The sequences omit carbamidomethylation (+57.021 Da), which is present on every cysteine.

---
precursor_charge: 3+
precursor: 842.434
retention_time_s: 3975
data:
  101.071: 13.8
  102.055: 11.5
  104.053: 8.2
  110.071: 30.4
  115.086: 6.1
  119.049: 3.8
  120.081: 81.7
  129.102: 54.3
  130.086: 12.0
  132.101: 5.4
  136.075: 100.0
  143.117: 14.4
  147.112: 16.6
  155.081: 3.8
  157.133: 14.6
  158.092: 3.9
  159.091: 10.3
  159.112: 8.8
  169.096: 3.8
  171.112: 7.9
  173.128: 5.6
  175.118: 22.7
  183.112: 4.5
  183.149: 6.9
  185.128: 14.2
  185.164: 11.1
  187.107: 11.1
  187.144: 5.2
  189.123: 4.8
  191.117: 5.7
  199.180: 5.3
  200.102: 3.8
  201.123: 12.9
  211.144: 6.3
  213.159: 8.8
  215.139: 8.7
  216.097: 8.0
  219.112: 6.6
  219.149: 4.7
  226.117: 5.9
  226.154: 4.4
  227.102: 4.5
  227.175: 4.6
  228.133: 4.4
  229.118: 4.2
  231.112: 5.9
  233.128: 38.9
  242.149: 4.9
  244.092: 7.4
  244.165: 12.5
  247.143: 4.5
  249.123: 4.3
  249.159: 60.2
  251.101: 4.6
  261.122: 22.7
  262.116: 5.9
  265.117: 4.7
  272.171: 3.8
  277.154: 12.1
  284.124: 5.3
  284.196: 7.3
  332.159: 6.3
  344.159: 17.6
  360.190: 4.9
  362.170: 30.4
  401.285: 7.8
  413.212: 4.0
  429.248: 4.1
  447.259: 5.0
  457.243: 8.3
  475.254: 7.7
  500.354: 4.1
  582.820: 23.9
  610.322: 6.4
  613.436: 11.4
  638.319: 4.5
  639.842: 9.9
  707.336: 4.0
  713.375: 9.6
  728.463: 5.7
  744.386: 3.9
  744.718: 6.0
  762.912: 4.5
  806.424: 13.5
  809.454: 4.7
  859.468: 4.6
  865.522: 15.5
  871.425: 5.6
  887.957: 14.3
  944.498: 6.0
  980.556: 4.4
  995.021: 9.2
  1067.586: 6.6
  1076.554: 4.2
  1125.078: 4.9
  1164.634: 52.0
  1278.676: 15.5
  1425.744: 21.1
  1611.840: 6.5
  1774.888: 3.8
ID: YIPYTLYSVFNPSDHDLVLIR
Probability correct: 90%
Alternative assignments: none
PTMs: none
Calculated mass: 2524.3002 Da
Matched intensity: 69%
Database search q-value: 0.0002
From protein: Hepatocyte growth factor activator serine protease (HGFAC, Q04756)
Protein's organism: Homo sapiens
Residues the ladder does not order: Y1-I2
Fragment ions:
m/z 110.071: imm. H
m/z 120.081: imm. F
m/z 136.075: imm. Y
m/z 158.092: y1-NH3
m/z 159.112: SV-CO internal
m/z 169.096: SV-H2O internal
m/z 175.118: y1
m/z 183.149: IP-CO internal
m/z 185.164: LV-CO internal
m/z 187.107: SV internal
m/z 187.144: TL-CO internal
m/z 199.180: LI-CO internal
m/z 201.123: DL-CO internal
m/z 211.144: IP internal
m/z 213.159: LV internal
m/z 215.139: TL internal
m/z 219.149: VF-CO internal
m/z 227.175: LI internal
m/z 229.118: DL internal
m/z 233.128: PY-CO internal
m/z 247.143: VF internal
m/z 249.159: a2
m/z 251.101: YS internal
m/z 261.122: PY internal
m/z 262.116: FN internal
m/z 265.117: YT internal
m/z 277.154: b2
m/z 344.159: PYT-H2O internal
m/z 362.170: PYT internal
m/z 401.285: y3
m/z 475.254: IPYT internal
m/z 500.354: y4
m/z 582.820: y10^2
m/z 610.322: a5
m/z 613.436: y5
m/z 638.319: b5
m/z 639.842: y11^2
m/z 713.375: y12^2
m/z 728.463: y6
m/z 762.912: y13^2
m/z 806.424: y14^2
m/z 865.522: y7
m/z 887.957: y15^2
m/z 944.498: y16^2
m/z 980.556: y8
m/z 995.021: y17^2
m/z 1067.586: y9
m/z 1076.554: y18^2
m/z 1125.078: y19^2
m/z 1164.634: y10
m/z 1278.676: y11
m/z 1425.744: y12
m/z 1611.840: y14

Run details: The study's record names Homo sapiens and Mycobacterium tuberculosis H37Rv. Sample details: material: exhaled breath condensate; extract: total protein, trypsin digest. The sample was digested using trypsin. What were the spectra measured on? Q Exactive HF-X.